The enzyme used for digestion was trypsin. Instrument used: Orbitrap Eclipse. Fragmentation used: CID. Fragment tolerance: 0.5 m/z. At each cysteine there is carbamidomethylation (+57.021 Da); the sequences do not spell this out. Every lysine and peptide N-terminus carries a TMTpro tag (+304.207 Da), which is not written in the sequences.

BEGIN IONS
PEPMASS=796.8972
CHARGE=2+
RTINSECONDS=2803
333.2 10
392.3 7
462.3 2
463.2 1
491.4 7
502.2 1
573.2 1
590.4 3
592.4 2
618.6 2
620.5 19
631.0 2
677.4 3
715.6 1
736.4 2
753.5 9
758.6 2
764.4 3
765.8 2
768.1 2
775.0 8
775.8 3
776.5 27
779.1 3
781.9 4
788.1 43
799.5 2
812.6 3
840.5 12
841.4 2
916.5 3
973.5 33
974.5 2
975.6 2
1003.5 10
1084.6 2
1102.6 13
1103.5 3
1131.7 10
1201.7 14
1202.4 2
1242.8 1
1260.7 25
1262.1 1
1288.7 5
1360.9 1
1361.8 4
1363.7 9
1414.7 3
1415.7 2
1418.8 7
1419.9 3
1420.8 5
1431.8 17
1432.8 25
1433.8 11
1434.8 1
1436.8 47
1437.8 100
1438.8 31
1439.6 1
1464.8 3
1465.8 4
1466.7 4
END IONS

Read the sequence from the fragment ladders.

Precursor: m/z 796.8972; charge: 2+; neutral mass: 1591.780 Da.

Start at 19.018 (water plus a proton) and follow the y series from the C-terminus:
y ion 333.2: +314.2 = possibly Q + W (order not shown)
y ion 462.3: +129.1 = E
y ion 590.4: +128.1 = Q
y ion 753.5: +163.1 = Y
y ion 916.5: +163.0 = Y
y ion 973.5: +57.0 = G
y ion 1102.6: +129.1 = E
y ion 1201.7: +99.1 = V
From the final y ion to the whole peptide (MH+): 391.1 = S with the terminal +304.21

b ions in order from the N-terminus, measured from a proton (1.007):
b1 392.3: +391.3 = S with the terminal +304.21
b2 491.4: +99.1 = V
b3 620.5: +129.1 = E
b4 677.4: +56.9 = G
b5 840.5: +163.1 = Y
b6 1003.5: +163.0 = Y
b7 1131.7: +128.2 = Q
b8 1260.7: +129.0 = E
b9 1361.8: +101.1 = T
b10 1418.8: +57.0 = G
From the final b ion to the whole peptide (MH+ minus water): 156.0 = R

SVEGYYQETGR is the matched peptide, and its calculated mass is 1591.780 Da.

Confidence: 99%
Fragment assignments:
ion	m/z
parent-H2O++	788.1
y8	973.5
b8	1260.7
b3	620.5
y10	1201.7
y9	1102.6
b5	840.5
b7	1131.7
y3	333.2
b6	1003.5
y6	753.5
b1	392.3
b10	1418.8
b2	491.4
b9	1361.8
b4	677.4
a5	812.6
b10 M+1	1419.9
y5	590.4
y9 M+1	1103.5
y7	916.5
y9-H2O	1084.6
y4	462.3
y6-NH3	736.4
y8 M+1	974.5
a3	592.4
b5 M+1	841.4